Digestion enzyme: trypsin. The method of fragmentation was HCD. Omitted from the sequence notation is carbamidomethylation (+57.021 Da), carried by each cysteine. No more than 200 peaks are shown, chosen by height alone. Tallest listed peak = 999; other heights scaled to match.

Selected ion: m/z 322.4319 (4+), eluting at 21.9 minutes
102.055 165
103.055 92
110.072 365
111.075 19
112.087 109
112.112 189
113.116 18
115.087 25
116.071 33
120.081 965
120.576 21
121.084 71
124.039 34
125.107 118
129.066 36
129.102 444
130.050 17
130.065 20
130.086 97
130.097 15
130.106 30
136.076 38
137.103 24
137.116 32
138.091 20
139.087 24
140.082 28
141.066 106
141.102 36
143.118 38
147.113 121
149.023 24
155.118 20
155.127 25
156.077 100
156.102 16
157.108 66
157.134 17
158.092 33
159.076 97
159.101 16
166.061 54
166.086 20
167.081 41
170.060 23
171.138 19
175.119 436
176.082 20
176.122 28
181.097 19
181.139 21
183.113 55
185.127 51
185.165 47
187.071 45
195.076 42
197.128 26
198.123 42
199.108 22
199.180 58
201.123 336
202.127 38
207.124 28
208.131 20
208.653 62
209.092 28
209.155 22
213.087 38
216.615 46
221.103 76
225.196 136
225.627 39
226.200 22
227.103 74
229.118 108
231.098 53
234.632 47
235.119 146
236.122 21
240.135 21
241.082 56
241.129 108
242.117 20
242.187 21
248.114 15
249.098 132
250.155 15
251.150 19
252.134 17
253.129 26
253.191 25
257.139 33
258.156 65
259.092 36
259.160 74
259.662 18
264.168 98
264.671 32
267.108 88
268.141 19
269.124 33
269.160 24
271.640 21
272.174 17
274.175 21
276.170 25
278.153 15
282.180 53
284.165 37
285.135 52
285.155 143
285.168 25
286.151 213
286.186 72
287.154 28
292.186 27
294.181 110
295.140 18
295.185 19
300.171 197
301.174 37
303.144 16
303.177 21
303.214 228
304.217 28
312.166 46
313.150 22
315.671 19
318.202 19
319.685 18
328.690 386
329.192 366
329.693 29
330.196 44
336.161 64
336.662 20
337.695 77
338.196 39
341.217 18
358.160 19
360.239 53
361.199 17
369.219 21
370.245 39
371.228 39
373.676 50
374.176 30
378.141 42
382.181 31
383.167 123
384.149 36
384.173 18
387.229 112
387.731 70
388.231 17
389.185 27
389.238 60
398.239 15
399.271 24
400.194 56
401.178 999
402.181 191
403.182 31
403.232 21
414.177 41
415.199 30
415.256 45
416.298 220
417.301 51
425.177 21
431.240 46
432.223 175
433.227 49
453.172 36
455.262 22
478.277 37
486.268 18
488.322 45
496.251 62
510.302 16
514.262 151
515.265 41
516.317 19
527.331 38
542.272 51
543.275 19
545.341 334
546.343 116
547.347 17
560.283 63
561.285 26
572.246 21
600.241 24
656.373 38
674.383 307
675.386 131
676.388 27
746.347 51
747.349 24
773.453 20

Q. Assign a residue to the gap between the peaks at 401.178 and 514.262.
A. Delta = 113.084; match: leucine or isoleucine (L/I) (residue mass 113.084).

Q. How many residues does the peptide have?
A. Peptide length = 10 residues.

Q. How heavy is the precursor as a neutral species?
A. Result 1285.698 Da; calc: (m/z − 1.00728) × 4.

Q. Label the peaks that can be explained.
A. 175.119 (y1), 303.214 (y2), 416.298 (y3), 208.653 (y3^2+), 545.341 (y4), 674.383 (y5), 337.695 (y5^2+), 773.453 (y6), 387.229 (y6^2+), 286.151 (b2), 401.178 (b3), 514.262 (b4), 157.108 (y1-18), 158.092 (y1-17), 286.186 (y2-17), 399.271 (y3-17), 527.331 (y4-18), 264.168 (y4-18^2+), 656.373 (y5-18), 328.690 (y5-18^2+), 268.141 (b2-18), 269.124 (b2-17), 383.167 (b3-18), 384.149 (b3-17), 496.251 (b4-18), 258.156 (a2), 486.268 (a4), 358.160 (int(EDL)), 371.228 (int(EIK)), 102.055 (Imm-E), 112.087 (Imm-R-17), 176.122 (y1 13C), 209.155 (y3^2+ 13C), 264.671 (y4-18^2+ 13C), 287.154 (b2 13C), 304.217 (y2 13C), 338.196 (y5^2+ 13C), 384.173 (b3-18 13C), 387.731 (y6^2+ 13C), 388.231 (y6^2+ 13C2), 402.181 (b3 13C), 403.182 (b3 13C2), 417.301 (y3 13C), 515.265 (b4 13C), 546.343 (y4 13C), 547.347 (y4 13C2), 675.386 (y5 13C), 676.388 (y5 13C2)

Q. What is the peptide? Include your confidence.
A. REDLVEEIKR
P(correct): 0.99

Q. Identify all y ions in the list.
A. y1, y2, y3, y4, y5 and y6.

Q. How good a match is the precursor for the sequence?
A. Calculated m/z: 322.4320; error: -0.4 ppm.